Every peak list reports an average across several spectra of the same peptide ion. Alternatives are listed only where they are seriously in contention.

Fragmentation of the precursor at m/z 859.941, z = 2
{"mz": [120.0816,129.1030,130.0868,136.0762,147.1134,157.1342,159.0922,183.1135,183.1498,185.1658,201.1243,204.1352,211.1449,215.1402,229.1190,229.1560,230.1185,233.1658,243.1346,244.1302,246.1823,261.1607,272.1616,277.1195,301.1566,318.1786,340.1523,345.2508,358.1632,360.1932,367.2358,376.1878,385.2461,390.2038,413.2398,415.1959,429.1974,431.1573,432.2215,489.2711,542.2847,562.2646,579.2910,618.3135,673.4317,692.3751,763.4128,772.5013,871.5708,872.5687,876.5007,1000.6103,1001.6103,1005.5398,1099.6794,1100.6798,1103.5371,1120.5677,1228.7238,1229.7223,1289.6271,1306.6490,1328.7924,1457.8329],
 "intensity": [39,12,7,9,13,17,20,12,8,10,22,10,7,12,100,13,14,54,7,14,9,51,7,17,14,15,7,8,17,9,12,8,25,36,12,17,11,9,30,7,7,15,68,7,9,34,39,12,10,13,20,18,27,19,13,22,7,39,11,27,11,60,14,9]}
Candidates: {"IDAIWDELAIFNNGK": 0.99}
Calculated monoisotopic mass: 1717.8675 Da | Protein's organism: Escherichia coli | Order not fixed by the main ion series: I1-D2, A3-I4
Ion assignments: y1 +K at 147.1134, y2 +G at 204.1352, y3 +N at 318.1786, y4 +N at 432.2215, y5 +F at 579.2910, y6 +I at 692.3751, y7 +A at 763.4128, y8 +L at 876.5007, y9 +E at 1005.5398, y10 +D at 1120.5677, y11 +W at 1306.6490, b2 +ID at 229.1190, b4 +AI at 413.2398, y1-H2O at 129.1030, y1-NH3 at 130.0868, y4-NH3 at 415.1959, y5-NH3 at 562.2646, y10-NH3 at 1103.5371, y11-NH3 at 1289.6271, a2 at 201.1243, a3 at 272.1616, a4 at 385.2461, int(EL-CO) at 215.1402, int(IF-CO) at 233.1658, int(EL) at 243.1346, int(IF) at 261.1607, int(DEL-H2O) at 340.1523, int(DEL) at 358.1632, int(DELA) at 429.1974, int(WDE) at 431.1573, imm F at 120.0816, imm W at 159.0922, b2 iso1 at 230.1185

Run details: The sample derives from Escherichia coli. The fragmentation method was HCD.